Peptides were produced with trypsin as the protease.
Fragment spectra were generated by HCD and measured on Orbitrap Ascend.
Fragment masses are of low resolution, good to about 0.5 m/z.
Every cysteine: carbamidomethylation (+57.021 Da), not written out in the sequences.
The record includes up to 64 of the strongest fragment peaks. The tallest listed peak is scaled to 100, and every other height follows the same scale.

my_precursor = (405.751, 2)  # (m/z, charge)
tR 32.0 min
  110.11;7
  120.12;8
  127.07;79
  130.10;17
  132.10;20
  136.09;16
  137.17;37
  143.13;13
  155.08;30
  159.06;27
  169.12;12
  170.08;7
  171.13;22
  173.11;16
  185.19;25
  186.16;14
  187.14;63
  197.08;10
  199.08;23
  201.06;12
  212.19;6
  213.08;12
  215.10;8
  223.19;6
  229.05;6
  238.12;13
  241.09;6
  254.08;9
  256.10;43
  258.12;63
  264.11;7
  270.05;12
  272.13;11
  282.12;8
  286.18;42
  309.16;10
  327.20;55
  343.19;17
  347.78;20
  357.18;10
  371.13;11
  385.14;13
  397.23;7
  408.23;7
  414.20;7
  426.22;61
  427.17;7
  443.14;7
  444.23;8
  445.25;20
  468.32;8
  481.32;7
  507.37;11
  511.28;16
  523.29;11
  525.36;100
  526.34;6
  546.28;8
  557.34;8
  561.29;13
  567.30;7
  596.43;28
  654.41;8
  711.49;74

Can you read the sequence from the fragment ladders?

The 2+ precursor ion, m/z 405.751, has neutral mass 809.487 Da.

y ladder from the C-terminus, baseline water + proton = 19.018:
y 155.08: +136.06 = an unassigned stretch
y 256.10: +101.02 = T
y 327.20: +71.10 = A
y 426.22: +99.02 = V
y 525.36: +99.14 = V
y 711.49: +186.13 = W
From the last y ion up to MH+: 99.00 = V

b ladder, starting at 1.007 for a proton, read from the N-terminus:
b2 286.18: +285.17 = a gap that fits E + R, or V + W (order open)
b3 385.14: +98.96 = V

These steps get as far as VWVVAT(136.06 Da), leaving the gaps open.

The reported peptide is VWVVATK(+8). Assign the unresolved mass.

136.06 = K(+8) (calculated 136.109)
Whole peptide: calculated 809.489 Da, measured 809.487.

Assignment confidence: very strong, 99%
Peak annotations:
ion	m/z
y(1)	155.08
y(2)	256.10
y(3)	327.20
y(4)	426.22
y(5)	525.36
y(6)	711.49
b(2)	286.18
b(3)	385.14
y(1)-H2O	137.17
y(2)-H2O	238.12
y(3)-H2O	309.16
y(4)-H2O	408.23
y(5)-H2O	507.37
a(2)	258.12
a(3)	357.18
imm. W	159.06
y(4) M+1	427.17
y(5) M+1	526.34